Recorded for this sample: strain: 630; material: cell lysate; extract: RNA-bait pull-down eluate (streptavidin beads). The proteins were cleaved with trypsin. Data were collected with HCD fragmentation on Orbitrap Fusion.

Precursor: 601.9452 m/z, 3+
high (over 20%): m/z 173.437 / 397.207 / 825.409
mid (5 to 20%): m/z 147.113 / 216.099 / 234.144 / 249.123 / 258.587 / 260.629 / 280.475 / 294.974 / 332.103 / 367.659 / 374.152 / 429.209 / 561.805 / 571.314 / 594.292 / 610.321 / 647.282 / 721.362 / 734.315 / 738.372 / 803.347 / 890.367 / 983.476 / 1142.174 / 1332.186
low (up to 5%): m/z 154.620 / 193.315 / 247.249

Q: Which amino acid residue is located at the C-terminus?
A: Lysine, K.

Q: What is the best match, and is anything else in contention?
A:
  KAGM(+15.99)ENSSSASQNVYSK | very strong

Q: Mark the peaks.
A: 147.113 y1, 216.099 int. SQ, 234.144 y2, 367.659 b7++, 397.207 y3, 429.209 int. SQNV, 610.321 y5, 647.282 b6, 734.315 b7, 738.372 y6, 825.409 y7, 890.367 b9-H2O, 983.476 y9